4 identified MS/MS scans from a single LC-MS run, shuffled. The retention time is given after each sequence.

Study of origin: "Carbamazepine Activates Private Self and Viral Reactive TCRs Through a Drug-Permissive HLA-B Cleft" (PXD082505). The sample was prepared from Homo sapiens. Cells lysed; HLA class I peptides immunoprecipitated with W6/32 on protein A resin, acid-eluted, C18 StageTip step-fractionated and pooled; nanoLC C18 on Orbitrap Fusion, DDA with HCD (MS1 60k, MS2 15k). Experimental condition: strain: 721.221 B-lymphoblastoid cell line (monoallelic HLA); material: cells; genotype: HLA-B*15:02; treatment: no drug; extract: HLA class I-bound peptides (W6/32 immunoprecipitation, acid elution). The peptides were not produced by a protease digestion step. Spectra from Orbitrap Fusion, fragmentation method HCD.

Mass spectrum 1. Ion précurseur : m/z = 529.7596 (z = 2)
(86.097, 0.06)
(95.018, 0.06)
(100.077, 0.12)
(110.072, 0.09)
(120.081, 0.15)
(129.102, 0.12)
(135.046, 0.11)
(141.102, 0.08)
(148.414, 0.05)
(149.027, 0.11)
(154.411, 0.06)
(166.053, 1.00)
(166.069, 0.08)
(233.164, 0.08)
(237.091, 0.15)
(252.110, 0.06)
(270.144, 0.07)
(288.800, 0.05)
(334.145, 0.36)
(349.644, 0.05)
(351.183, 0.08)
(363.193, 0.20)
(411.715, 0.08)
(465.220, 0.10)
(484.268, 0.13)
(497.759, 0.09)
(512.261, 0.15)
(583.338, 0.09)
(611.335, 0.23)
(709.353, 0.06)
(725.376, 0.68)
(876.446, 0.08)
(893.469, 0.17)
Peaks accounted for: {"166.053": "y1 +M(ox)", "237.091": "y2 +A", "334.145": "y3 +P", "512.261": "b4", "611.335": "b5 +V", "725.376": "b6 +N", "363.193": "b6^2", "411.715": "b7^2 +P", "893.469": "b8 +A", "270.144": "y3-CH4SO", "876.446": "b8-NH3", "233.164": "a2", "484.268": "a4", "583.338": "a5", "497.759": "precursor-CH4SO^2", "252.110": "int NH", "465.220": "int NHVN", "86.097": "immonium L/I", "110.072": "immonium H", "120.081": "immonium F"}
Ranked matches:
- FINHVNPAM(ox), 99%
RT: 29.8 min

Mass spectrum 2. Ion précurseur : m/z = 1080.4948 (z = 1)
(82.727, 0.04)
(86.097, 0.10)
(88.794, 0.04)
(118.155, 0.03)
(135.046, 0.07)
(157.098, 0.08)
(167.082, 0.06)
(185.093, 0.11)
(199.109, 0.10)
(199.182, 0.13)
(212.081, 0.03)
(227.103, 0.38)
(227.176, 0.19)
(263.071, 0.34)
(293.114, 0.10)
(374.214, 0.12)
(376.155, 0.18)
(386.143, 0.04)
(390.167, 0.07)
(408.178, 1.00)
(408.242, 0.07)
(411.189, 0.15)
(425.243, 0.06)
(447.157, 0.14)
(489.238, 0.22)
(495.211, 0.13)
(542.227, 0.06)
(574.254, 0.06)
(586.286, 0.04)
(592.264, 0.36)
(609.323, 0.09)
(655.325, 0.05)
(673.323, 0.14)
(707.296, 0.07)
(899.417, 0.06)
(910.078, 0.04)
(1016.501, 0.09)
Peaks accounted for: {"408.178": "y3 +PEY", "495.211": "y4 +S", "592.264": "y5 +P", "707.296": "y6 +D", "227.176": "b2 +IL", "374.214": "b3 +M(ox)", "489.238": "b4 +D", "586.286": "b5 +P", "673.323": "b6 +S", "899.417": "b8 +PE", "293.114": "y2-H2O", "390.167": "y3-H2O", "574.254": "y5-H2O", "425.243": "b4-CH4SO", "609.323": "b6-CH4SO", "199.182": "a2", "1016.501": "precursor-CH4SO", "157.098": "int PS-CO", "167.082": "int PS-H2O", "185.093": "int PS", "199.109": "int PE-CO", "227.103": "int PE", "263.071": "int M(ox)D", "376.155": "int LM(ox)D", "411.189": "int PSPE", "447.157": "int M(ox)DPS", "86.097": "immonium L/I"}
Ranked matches:
- ILM(ox)DPSPEY, 99%
RT: 48.8 min

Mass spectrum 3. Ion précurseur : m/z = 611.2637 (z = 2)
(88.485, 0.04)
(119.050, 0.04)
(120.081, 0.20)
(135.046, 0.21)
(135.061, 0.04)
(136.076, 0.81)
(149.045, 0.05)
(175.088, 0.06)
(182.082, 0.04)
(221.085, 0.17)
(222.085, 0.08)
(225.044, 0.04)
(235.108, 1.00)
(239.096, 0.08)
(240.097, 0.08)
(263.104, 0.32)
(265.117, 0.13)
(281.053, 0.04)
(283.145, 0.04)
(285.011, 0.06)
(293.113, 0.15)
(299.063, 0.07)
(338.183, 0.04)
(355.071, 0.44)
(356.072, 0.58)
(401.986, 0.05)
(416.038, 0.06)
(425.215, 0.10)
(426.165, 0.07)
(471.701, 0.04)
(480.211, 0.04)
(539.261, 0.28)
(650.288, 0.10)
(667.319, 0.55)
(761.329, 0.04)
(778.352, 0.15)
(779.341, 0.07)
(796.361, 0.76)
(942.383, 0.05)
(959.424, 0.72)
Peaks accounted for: {"182.082": "y1 +Y", "338.183": "y2 +R", "425.215": "y3 +S", "539.261": "y4 +N", "667.319": "y5 +Q", "796.361": "y6 +E", "959.424": "y7 +Y", "480.211": "y7^2", "263.104": "b2 +DF", "426.165": "b3 +Y", "650.288": "y5-NH3", "778.352": "y6-H2O", "779.341": "y6-NH3", "471.701": "y7-NH3^2", "235.108": "a2", "265.117": "int YE-CO", "293.113": "int YE", "120.081": "immonium F", "136.076": "immonium Y"}
Ranked matches:
- DFYEQNSRY, 99%
RT: 39.9 min

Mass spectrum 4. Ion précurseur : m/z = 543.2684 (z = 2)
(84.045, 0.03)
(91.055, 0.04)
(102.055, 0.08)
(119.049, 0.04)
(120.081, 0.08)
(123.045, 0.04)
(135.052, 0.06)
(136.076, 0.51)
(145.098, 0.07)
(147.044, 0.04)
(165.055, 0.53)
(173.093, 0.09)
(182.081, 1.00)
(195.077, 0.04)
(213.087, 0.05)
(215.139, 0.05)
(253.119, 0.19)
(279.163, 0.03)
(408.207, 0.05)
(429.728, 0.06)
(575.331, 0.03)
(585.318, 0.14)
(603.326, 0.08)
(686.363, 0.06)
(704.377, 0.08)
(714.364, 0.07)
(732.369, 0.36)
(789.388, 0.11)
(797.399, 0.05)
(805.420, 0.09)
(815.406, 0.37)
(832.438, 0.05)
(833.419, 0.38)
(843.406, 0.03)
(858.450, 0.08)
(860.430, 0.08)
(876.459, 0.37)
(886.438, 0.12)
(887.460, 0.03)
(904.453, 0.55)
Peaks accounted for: {"182.081": "y1 +Y", "253.119": "y2 +A", "843.406": "y7", "603.326": "b5", "732.369": "b6 +E", "833.419": "b7 +T", "904.453": "b8 +A", "585.318": "b5-H2O", "714.364": "b6-H2O", "815.406": "b7-H2O", "408.207": "b7-H2O^2", "886.438": "b8-H2O", "102.055": "a1", "215.139": "a2", "575.331": "a5", "704.377": "a6", "805.420": "a7", "876.459": "a8", "145.098": "int TA-CO", "173.093": "int TA", "84.045": "immonium E-H2O", "120.081": "immonium F", "136.076": "immonium Y"}
Ranked matches:
- EIRGFETAY, 99%
RT: 46.1 min